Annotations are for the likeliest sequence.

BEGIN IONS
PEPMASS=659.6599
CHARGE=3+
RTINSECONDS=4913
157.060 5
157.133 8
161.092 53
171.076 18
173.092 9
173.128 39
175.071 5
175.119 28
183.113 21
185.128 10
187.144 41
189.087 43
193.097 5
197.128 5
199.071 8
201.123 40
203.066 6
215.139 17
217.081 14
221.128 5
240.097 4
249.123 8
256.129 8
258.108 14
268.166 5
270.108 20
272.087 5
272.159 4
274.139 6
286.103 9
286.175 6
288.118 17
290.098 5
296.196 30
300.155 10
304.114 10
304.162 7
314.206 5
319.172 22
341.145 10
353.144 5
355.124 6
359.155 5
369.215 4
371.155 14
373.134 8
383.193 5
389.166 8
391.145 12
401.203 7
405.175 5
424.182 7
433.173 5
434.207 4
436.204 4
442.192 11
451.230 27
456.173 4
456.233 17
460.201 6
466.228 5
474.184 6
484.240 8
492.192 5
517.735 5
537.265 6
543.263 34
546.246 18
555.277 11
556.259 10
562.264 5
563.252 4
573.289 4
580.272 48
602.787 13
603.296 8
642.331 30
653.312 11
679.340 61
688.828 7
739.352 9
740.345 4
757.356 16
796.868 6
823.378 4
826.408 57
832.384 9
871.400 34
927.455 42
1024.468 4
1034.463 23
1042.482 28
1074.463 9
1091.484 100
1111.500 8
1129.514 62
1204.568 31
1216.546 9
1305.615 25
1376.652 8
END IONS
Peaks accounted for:
y1 +R 175.12
y3 +GS 319.17
y4 +H 456.23
y5 +S 543.26
y6 +V 642.33
y7 +D 757.36
y8 +N 871.40
y8^2 436.20
y9 +Y 1034.46
y9^2 517.74
y10 +G 1091.48
y10^2 546.25
y11 +L 1204.57
y11^2 602.79
y12 +T 1305.62
y12^2 653.31
y13 +A 1376.65
y13^2 688.83
y14^2 +T 739.35
y15^2 +D 796.87
y16^2 +A 832.38
b2 +VT 201.12
b3 +I 314.21
y10-17 1074.46
y16-18^2 823.38
b2-18 183.11
b3-18 296.20
a2 173.13
internal TAT-18 256.13
internal TIA-18 268.17
internal ADT-18 270.11
internal TLG 272.16
internal TAT 274.14
internal TIA 286.18
internal ADT 288.12
internal IAD 300.16
internal ADTA 359.16
internal DTAT 389.17
internal TIAD 401.20
Assignment: VTIADTATLGYNDVSHGSR, 0.99
Modified residues: none | Elemental formula: C83H133N25O31 | Calculated monoisotopic mass: 1975.9599 Da | Share of listed intensity explained: 45% | Bonds covered: 16 of 18 | From protein: Xanthine dehydrogenase family protein, large subunit (SPOA0414, Q5LKG7) | Position in protein: 505-523 | Precursor neutral mass: 1975.958 Da | Stretches of unproven order: V1-T2, G17-S18
Probably mixed in: TSSDTFVEFER (2+), giving b2 189.09, y2 304.16, b4 391.15, y3 451.23, b5 492.19, y4 580.27, y5 679.34, y6 826.41, y7 927.46, y8 1042.48, y9 1129.51, y10 1216.55

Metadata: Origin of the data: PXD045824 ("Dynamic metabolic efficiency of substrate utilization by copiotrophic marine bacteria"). Species listed for the study: Alteromonas macleodii and Ruegeria pomeroyi DSS-3. Conditions of this sample: strain: DSS-3; material: cells; medium: acetate. Protein digestion was performed with trypsin. The instrument in this experiment was Orbitrap Fusion.